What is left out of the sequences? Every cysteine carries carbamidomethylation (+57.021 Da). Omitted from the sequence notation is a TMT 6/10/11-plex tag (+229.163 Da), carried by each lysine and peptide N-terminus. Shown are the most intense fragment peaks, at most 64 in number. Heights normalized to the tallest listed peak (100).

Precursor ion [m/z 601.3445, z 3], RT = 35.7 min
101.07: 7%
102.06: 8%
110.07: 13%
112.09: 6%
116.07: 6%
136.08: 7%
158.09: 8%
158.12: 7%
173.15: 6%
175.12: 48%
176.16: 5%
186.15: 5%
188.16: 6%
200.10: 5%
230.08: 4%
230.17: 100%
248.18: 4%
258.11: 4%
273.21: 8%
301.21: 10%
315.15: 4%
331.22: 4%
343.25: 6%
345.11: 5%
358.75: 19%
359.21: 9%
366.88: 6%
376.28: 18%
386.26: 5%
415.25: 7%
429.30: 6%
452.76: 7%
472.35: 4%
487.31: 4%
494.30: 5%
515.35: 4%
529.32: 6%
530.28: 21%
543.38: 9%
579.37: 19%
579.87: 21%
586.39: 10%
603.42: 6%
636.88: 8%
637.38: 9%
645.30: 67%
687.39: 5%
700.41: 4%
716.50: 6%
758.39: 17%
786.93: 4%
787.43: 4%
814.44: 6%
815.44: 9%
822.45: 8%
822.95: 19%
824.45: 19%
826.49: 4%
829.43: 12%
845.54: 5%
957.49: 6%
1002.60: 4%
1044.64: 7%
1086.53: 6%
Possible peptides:
* ANDDIAQEIAKR [0.99]
Theoretical neutral mass: 1801.0100 Da; Precursor error: +1.0 ppm; Share of listed intensity explained: 68%; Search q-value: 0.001; Protein match: Protein O-glucosyltransferase 1 (Poglut1, Q8BYB9); Organism: Mus musculus
Assigned peaks:
| m/z | ion |
|---|---|
| 175.12 | y1 |
| 603.42 | y3 |
| 716.50 | y4 |
| 358.75 | y4++ |
| 845.54 | y5 |
| 487.31 | y6++ |
| 1044.64 | y7 |
| 579.37 | y8++ |
| 636.88 | y9++ |
| 301.21 | b1 |
| 415.25 | b2 |
| 530.28 | b3 |
| 645.30 | b4 |
| 758.39 | b5 |
| 829.43 | b6 |
| 957.49 | b7 |
| 1086.53 | b8 |
| 158.09 | y1-NH3 |
| 515.35 | y2-NH3 |
| 586.39 | y3-NH3 |
| 273.21 | a1 |
| 200.10 | internal AQ |
| 230.08 | internal ND |
| 258.11 | internal QE |
| 345.11 | internal NDD |
| 429.30 | internal AK |
| 101.07 | Imm-Q |
| 102.06 | Imm-E |
| 112.09 | Imm-R-NH3 |
| 230.17 | tag ion |
| 579.87 | y8++ iso1 |
| 637.38 | y9++ iso1 |

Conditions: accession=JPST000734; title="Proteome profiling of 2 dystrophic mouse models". This sample is of Mus musculus origin. Recorded for this sample: strain: C57BL/6 background; material: tibialis anterior muscle; health: mixed: healthy and Duchenne muscular dystrophy models; time: 16 weeks of age; multiplexed genotypes: wild type, mdx, mdx52 (3 mice each); fraction: IEF fraction 51. The sample was digested using trypsin. Instrument: Q Exactive (fragmentation by HCD).